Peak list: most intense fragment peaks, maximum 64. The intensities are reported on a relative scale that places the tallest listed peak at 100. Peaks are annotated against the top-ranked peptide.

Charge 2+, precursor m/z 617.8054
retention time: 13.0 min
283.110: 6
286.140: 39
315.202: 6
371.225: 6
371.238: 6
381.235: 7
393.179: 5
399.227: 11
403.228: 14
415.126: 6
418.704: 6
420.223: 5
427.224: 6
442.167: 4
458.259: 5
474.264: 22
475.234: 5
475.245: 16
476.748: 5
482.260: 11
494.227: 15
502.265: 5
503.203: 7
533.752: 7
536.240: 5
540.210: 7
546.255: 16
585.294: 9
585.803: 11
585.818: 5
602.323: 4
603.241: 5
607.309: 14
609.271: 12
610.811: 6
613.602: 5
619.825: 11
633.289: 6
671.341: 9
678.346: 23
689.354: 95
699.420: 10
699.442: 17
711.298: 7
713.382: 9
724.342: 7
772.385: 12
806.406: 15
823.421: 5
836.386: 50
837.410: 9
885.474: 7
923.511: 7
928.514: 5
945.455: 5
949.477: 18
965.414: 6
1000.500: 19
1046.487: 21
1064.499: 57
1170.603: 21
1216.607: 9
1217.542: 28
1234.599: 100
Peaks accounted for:
mz,ion
403.228,y3
474.264,y4
602.323,y5
689.354,y6
836.386,y7
418.704,y7^2
949.477,y8
475.245,y8^2
1064.499,y9
286.140,b3
399.227,b4
546.255,b5
633.289,b6
945.455,b9
585.294,y5-NH3
671.341,y6-H2O
885.474,y8-CH4SO
1000.500,y9-CH4SO
1046.487,y9-H2O
482.260,b5-CH4SO
371.225,a4
585.803,parent-CH4SO^2
1234.599,parent
Leading candidate: AVDLM[Oxidation]SQALDR, 99%
Elemental formula: C50H87N15O19S
Intensity explained: 60%
Bonds covered: 8 of 10
Taxon: Akkermansia muciniphila
Measured neutral mass: 1233.596 Da
Order taken from the database: A1-V2, D10-R11

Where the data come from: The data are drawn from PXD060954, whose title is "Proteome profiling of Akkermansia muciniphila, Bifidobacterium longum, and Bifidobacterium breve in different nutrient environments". Origin (species): Akkermansia muciniphila ATCC BAA-835. The sample: strain: ATCC BAA-835; treatment: monoculture; medium: BHI base medium; material: cell pellet; time: 24 h. Protein cleavage by trypsin. Instrument: timsTOF Pro.